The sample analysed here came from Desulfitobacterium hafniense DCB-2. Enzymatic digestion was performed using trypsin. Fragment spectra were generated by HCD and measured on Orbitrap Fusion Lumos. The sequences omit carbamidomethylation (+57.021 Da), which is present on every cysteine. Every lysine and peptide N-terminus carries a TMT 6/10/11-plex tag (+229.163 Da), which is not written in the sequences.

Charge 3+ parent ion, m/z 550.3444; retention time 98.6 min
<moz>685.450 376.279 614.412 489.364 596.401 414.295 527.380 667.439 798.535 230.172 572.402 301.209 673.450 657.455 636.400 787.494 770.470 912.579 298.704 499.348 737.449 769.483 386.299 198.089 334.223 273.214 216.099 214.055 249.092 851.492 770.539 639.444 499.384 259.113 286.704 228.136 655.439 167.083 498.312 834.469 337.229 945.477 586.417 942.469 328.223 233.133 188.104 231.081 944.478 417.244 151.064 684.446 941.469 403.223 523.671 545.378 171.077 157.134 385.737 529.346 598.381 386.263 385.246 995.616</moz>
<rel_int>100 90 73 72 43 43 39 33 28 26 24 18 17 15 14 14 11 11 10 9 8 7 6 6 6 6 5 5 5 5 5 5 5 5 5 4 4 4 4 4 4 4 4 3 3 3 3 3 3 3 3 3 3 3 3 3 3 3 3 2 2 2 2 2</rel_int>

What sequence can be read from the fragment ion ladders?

The precursor, m/z 550.3444 with charge state 3+, has neutral mass 1648.011 Da.

y ions, from the C-terminus, starting at water plus a proton (19.018):
y1 376.279: +357.261 = K(+229.16)
y2 489.364: +113.085 = L/I
y3 636.400: +147.036 = M(+15.99)
y4 737.449: +101.049 = T
y5 851.492: +114.043 = N
From the end of the y ladder to the whole peptide (MH+): 797.53 = unidentified residues

With a proton (1.007) as the starting point, the b ladder from the N-terminus reads:
b1 301.209: +300.202 = A with the terminal +229.16
b2 414.295: +113.086 = L/I
b3 527.380: +113.085 = L/I
b4 614.412: +87.032 = S
b5 685.450: +71.038 = A
b6 798.535: +113.085 = L/I
b7 912.579: +114.044 = N

Result: ALISAINTM(+15.99)IK, 1648.000 Da (calculated). Note that the steps do not separate L from I.

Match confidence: 99%
Peak annotations: 188.104 -> int(NT-CO), 198.089 -> int(NT-H2O), 216.099 -> int(NT), 228.136 -> int(IN), 230.172 -> tag ion, 231.081 -> int(TM(+15.99)-H2O), 249.092 -> int(TM(+15.99)), 273.214 -> a1, 301.209 -> b1, 376.279 -> y1, 385.246 -> int(LISA), 386.299 -> a2, 414.295 -> b2, 417.244 -> y5-H2O++, 489.364 -> y2, 499.384 -> a3, 527.380 -> b3, 572.402 -> y3-CH4SO, 586.417 -> a4, 596.401 -> b4-H2O, 614.412 -> b4, 636.400 -> y3, 657.455 -> a5, 667.439 -> b5-H2O, 673.450 -> y4-CH4SO, 685.450 -> b5, 737.449 -> y4, 770.539 -> a6, 787.494 -> y5-CH4SO, 798.535 -> b6, 834.469 -> y5-NH3, 851.492 -> y5, 912.579 -> b7, 995.616 -> b8-H2O